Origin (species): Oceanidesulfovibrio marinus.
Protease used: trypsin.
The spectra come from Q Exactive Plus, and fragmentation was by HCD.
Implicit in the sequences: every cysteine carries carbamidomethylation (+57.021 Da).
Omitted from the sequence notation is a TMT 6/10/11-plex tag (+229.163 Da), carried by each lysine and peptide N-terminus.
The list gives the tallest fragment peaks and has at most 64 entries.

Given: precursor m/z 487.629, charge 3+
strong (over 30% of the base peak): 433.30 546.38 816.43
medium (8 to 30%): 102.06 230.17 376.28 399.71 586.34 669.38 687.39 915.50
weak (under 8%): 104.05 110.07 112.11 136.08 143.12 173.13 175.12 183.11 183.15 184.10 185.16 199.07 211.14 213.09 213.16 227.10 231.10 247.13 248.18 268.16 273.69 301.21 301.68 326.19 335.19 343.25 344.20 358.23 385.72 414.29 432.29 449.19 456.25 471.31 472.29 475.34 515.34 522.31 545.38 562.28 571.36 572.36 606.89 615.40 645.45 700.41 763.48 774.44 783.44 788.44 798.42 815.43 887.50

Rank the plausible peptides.
AGLDTEVLGK, 99%

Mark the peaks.
imm. E (102.06); int. VL-CO (185.16); int. TE-H2O (213.09); int. VL (213.16); intact tag (230.17); int. TE (231.10); y3++ (273.69); b1+ (301.21); b2+ (358.23); y1+ (376.28); y2+ (433.30); b3+ (471.31); y3+ (546.38); b4+ (586.34); y4+ (645.45); b5-H2O+ (669.38); b5+ (687.39); a6+ (788.44); b6-H2O+ (798.42); b6+ (816.43); a7+ (887.50); b7+ (915.50)

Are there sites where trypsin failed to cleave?
Missed sites: 0.